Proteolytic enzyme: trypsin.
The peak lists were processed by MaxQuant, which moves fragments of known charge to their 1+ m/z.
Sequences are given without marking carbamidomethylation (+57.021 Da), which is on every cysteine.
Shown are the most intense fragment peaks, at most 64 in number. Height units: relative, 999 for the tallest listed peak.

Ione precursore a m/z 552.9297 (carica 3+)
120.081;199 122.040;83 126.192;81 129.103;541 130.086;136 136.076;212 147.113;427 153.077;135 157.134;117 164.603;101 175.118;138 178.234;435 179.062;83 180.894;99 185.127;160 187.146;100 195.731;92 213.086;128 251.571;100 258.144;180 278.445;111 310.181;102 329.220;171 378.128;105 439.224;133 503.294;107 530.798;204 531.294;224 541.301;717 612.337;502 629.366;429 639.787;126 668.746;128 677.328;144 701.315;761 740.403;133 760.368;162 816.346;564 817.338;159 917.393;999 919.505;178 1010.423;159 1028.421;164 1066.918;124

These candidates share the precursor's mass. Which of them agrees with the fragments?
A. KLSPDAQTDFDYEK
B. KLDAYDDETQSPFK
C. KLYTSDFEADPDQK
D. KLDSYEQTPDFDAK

A = KLSPDAQTDFDYEK.

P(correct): 0.99
Assigned peaks: 147.113: y1+ | 439.224: y3+ | 701.315: y5+ | 816.346: y6+ | 917.393: y7+ | 329.220: b3+ | 541.301: b5+ | 612.337: b6+ | 740.403: b7+ | 129.103: y1-H2O+ | 130.086: y1-NH3+ | 258.144: y2-H2O+ | 1028.421: y8-NH3+ | 213.086: PD internal | 120.081: imm(F) | 136.076: imm(Y)